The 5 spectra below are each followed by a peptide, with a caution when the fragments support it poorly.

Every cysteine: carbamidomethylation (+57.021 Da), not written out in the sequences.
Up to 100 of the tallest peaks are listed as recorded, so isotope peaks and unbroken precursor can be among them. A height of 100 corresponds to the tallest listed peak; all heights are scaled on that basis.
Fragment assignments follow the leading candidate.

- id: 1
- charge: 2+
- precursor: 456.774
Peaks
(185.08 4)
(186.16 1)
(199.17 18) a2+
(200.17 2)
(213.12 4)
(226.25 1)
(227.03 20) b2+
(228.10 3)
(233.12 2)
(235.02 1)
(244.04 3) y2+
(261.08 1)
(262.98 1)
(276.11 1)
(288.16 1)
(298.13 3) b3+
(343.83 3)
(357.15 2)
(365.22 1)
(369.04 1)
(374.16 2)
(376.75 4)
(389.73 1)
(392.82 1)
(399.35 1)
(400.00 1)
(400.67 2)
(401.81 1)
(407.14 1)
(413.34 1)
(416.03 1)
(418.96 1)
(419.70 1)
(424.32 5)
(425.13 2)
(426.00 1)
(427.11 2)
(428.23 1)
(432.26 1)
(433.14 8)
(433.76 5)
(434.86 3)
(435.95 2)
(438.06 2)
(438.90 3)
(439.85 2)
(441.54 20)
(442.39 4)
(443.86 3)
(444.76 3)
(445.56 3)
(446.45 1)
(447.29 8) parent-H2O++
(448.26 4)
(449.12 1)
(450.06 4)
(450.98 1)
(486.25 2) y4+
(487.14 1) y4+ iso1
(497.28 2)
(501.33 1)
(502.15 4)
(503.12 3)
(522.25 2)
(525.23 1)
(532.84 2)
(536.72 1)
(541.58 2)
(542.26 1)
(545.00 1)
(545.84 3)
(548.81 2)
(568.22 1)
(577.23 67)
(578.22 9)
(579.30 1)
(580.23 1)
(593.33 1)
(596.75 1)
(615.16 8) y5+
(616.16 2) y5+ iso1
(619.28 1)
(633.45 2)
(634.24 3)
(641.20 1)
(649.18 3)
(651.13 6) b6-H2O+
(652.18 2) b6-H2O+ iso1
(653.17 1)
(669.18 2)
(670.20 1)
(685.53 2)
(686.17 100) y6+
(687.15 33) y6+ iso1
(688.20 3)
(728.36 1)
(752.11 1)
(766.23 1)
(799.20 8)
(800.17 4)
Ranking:
* ILAEELPK	leaning, 80%
* other	doubtful, 20%

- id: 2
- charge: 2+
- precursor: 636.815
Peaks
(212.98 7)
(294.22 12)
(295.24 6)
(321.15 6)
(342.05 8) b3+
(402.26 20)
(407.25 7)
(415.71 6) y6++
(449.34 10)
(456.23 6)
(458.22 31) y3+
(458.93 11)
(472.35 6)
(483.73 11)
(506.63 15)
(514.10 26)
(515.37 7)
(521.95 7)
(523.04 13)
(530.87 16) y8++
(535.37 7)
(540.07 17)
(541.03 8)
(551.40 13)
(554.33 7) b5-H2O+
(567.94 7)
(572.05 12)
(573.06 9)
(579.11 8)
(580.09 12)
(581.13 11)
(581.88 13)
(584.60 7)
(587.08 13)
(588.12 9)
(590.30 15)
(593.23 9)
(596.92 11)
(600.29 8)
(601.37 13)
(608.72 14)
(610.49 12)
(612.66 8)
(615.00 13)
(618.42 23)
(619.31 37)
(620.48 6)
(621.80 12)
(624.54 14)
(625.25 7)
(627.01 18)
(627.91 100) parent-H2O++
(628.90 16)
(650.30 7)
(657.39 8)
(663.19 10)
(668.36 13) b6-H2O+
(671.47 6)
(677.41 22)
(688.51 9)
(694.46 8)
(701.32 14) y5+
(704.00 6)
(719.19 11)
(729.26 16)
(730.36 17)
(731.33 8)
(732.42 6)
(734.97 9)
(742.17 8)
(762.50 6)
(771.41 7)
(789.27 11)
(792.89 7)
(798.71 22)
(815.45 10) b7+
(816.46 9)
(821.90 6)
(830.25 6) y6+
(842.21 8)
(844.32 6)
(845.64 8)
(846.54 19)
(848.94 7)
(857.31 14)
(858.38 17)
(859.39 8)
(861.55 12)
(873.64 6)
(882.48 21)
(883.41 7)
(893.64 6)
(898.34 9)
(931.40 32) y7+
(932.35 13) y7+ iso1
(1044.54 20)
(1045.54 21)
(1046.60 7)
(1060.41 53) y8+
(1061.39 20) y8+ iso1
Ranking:
* VIETENEPWR	fairly confident, 85%
* other	doubtful, 15%
Elemental formula: C56H85N15O19
Matched intensity: 25%
Stretches of unproven order: V1-I2, N6-E7, P8-R10

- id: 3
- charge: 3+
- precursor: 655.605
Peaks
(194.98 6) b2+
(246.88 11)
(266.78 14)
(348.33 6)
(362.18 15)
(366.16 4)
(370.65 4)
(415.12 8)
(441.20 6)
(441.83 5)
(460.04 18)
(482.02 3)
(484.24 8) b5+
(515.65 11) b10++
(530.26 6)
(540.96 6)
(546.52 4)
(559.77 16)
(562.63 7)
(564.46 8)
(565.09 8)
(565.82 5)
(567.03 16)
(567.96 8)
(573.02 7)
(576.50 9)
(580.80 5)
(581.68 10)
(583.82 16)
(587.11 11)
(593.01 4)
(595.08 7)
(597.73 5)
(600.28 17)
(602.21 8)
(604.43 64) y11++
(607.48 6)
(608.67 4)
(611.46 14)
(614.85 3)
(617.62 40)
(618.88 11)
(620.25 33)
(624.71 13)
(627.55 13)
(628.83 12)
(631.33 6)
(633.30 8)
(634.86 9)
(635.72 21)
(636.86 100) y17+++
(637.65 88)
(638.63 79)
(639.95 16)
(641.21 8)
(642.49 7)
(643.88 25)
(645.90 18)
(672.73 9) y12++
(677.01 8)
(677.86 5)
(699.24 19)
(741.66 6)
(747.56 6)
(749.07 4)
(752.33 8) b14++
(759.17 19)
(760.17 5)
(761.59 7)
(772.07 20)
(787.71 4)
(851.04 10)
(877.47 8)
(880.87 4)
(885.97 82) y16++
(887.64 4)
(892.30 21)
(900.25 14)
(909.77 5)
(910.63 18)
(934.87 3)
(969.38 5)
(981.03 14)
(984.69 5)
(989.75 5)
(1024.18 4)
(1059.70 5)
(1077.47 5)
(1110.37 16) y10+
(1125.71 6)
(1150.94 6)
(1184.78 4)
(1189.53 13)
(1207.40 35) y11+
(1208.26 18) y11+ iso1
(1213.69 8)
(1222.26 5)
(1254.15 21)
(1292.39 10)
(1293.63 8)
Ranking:
* GHAFAHHPSSDDDEDAEK	tentative, 60%
* other	tentative, 40%

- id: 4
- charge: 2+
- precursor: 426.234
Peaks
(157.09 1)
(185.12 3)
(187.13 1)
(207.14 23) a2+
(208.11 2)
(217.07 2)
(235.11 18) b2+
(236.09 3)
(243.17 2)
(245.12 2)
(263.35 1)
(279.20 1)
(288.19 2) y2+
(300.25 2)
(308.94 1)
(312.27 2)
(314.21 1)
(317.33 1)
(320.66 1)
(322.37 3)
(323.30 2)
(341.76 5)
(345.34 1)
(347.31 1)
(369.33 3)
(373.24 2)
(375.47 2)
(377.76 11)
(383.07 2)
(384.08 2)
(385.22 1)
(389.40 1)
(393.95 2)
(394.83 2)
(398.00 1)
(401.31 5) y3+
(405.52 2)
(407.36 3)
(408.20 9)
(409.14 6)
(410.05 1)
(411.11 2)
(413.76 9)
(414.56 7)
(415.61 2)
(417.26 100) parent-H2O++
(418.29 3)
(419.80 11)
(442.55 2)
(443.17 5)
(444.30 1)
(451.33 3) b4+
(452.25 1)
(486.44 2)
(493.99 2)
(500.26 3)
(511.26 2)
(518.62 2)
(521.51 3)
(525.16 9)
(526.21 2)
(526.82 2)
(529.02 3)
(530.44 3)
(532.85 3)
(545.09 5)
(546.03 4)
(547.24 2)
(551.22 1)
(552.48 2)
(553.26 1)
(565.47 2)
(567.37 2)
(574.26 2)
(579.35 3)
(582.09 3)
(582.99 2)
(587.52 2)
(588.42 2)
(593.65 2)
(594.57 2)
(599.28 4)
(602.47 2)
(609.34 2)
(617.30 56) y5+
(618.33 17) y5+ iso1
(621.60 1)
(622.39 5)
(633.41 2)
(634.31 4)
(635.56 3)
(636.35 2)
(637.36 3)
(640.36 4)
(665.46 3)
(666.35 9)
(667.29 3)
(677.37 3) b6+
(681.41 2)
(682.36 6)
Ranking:
* SFSEILR	leaning, 75%
* other	doubtful, 25%

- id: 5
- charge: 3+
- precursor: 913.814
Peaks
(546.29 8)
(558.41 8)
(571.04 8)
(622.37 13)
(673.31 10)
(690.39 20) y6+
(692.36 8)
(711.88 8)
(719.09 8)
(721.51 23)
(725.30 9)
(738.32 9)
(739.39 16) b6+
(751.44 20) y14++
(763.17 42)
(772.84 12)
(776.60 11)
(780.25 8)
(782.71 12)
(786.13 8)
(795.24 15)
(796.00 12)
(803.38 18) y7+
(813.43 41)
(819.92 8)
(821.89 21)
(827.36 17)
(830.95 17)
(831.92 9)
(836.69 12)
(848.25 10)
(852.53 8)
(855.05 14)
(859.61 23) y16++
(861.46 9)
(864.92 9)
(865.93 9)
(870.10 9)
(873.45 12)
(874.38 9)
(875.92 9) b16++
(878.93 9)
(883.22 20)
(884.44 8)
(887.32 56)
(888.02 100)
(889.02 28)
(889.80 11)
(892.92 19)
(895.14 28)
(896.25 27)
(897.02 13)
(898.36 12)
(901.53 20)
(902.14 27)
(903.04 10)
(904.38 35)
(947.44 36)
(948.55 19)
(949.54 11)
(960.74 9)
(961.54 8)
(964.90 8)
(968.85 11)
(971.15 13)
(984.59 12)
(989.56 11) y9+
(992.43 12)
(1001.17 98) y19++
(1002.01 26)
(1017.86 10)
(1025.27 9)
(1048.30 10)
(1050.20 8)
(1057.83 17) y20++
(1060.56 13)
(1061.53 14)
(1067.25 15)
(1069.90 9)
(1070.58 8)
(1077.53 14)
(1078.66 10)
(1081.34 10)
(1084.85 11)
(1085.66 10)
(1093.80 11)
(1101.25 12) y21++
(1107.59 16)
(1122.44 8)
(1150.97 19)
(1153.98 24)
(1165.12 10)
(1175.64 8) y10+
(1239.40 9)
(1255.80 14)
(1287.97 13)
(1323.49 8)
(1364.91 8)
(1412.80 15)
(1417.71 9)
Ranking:
* YYIVSLPVSESPGATWSVLQQSLSK	confident, 99%
Elemental formula: C126H195N29O39
Matched intensity: 16%
Stretches of unproven order: Y1-V4, P7-S9, E10-S11, P12-T15, S17-V18, Q20-K25

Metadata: Origin (species): Ceratopteris richardii. Frozen fronds powdered, extracted in Tris/NaCl/NP40 buffer, fractionated by SEC (BioSep SEC-s4000), SP3 bead digestion with trypsin, C18 desalting, Orbitrap Fusion data-dependent CID, 75 min gradient. The proteins had been digested by trypsin. Note that the instrument was Orbitrap Fusion. Expect fragment mass errors of up to 0.5 m/z.